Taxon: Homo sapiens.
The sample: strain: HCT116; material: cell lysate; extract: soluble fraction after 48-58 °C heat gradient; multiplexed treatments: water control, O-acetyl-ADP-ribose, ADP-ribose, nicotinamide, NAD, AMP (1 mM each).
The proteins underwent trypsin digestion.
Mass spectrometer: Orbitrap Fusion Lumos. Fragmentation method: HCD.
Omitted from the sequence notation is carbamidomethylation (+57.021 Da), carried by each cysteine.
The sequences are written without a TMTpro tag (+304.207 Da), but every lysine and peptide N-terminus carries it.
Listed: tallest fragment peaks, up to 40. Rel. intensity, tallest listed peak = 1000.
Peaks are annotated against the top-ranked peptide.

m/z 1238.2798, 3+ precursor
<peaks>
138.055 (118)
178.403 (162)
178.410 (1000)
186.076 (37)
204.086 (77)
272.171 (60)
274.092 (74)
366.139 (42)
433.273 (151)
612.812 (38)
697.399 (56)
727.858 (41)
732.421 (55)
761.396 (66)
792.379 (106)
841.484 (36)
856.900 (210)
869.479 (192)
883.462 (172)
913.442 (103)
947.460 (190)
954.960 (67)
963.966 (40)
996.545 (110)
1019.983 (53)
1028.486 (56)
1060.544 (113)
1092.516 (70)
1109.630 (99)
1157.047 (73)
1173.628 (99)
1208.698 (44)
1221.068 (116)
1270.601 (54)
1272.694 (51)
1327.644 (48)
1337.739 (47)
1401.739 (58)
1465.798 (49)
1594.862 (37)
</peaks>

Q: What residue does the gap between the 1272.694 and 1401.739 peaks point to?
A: It works out to 129.045, which fits glutamate (E) (residue mass 129.043).

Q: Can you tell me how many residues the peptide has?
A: Number of residues: 30.

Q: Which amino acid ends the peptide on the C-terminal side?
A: Arginine, written R.

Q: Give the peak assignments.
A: 272.171 -> y2, 433.273 -> b1, 612.812 -> b8^2, 697.399 -> y7-CH4SO, 727.858 -> b10^2, 732.421 -> b4, 761.396 -> y7, 792.379 -> b11^2, 841.484 -> a5, 856.900 -> b12^2, 869.479 -> b5, 883.462 -> y9-CH4SO, 913.442 -> b13^2, 947.460 -> y9, 954.960 -> b14-H2O^2, 963.966 -> b14^2, 996.545 -> y10-CH4SO, 1019.983 -> b15-NH3^2, 1028.486 -> b15^2, 1060.544 -> y10, 1092.516 -> b16^2, 1109.630 -> y11-CH4SO, 1173.628 -> y11, 1208.698 -> y12-CH4SO, 1221.068 -> b18^2, 1270.601 -> b19^2, 1272.694 -> y12, 1337.739 -> y13-CH4SO, 1401.739 -> y13, 1465.798 -> y14-CH4SO

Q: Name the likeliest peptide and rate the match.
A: QPTTHPEETEEELTEQQEVLLGEGALTM(ox)PR
How sure: 99%

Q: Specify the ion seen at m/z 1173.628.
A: Ion: y11. m/z: 1173.628. Corresponds to the last 11 residues (LLGEGALTMPR), charge 1+.

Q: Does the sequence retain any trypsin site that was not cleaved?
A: No site was missed.

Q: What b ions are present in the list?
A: b1, b4, b5, b8, b10, b11, b12, b13, b14, b15, b16, b18 and b19.

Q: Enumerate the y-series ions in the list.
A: y2, y7, y9, y10, y11, y12 and y13.